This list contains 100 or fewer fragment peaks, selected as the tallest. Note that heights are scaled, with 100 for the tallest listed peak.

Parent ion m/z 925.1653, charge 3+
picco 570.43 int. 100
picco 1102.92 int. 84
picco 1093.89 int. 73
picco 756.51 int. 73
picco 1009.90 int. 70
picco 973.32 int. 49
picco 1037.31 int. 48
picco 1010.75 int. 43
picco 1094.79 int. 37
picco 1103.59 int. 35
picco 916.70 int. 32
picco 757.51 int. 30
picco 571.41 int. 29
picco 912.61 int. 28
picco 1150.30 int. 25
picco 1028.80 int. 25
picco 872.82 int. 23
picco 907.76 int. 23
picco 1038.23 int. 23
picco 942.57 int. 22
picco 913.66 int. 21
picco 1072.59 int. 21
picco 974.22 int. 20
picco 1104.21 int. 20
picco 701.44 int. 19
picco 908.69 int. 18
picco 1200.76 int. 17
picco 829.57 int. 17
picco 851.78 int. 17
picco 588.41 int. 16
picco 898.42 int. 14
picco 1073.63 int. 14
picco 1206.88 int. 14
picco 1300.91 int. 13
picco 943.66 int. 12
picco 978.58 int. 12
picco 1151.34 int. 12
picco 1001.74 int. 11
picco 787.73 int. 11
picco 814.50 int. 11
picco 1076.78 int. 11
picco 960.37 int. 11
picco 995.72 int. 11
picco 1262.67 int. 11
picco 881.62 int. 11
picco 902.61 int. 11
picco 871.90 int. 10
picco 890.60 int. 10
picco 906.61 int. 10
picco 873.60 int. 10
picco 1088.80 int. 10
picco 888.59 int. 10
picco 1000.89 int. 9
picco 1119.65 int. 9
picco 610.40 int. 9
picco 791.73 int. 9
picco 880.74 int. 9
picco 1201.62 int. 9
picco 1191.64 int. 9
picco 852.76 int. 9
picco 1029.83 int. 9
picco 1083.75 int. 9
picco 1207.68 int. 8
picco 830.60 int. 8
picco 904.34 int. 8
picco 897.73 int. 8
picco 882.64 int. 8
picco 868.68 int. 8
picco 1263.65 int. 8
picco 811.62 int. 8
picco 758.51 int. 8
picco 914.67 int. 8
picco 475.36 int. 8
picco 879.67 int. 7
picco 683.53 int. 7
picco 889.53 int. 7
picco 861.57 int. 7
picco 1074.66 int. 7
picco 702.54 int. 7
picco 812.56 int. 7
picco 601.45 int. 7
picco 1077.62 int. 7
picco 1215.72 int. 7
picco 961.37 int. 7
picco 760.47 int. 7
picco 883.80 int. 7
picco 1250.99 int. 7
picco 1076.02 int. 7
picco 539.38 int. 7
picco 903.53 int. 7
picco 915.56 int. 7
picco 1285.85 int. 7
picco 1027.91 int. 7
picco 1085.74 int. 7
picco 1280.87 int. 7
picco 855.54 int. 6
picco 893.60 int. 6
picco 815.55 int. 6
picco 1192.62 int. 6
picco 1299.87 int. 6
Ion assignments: 570.43 y5, 756.51 y6, 855.54 y7, 912.61 y8, 1072.59 y9, 1200.76 y10, 1299.87 y11, 916.70 y16^2+, 973.32 y17^2+, 1037.31 y18^2+, 1093.89 y19^2+, 1150.30 y20^2+, 1206.88 y21^2+, 475.36 b4, 588.41 b5, 701.44 b6, 829.57 b7, 942.57 b8, 787.73 b14^2+, 851.78 b15^2+, 960.37 b17^2+, 1009.90 b18^2+, 1102.92 b19^2+, 683.53 b6-18, 811.62 b7-18, 571.41 y5 M+1, 702.54 b6 M+1, 757.51 y6 M+1, 830.60 b7 M+1, 943.66 b8 M+1, 1073.63 y9 M+1, 1201.62 y10 M+1
Suggested sequence: LTM(ox)LLLQLPHIGQVQC(cam)GVWPAQVR, probability 0.99
Calculated mass: 2772.4931 Da
Error: -6.9 ppm
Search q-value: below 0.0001
Measured neutral mass: 2772.474 Da
Order not fixed by the main ion series: L1-M3, P9-Q13, P20-R24

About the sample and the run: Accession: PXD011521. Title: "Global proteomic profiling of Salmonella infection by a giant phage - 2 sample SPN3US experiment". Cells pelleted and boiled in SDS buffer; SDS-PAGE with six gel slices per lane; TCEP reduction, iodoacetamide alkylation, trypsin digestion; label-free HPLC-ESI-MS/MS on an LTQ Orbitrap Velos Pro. The protease used was trypsin. Instrument: LTQ Orbitrap Velos. Fragments were measured at unit resolution, so match them within 0.5 m/z.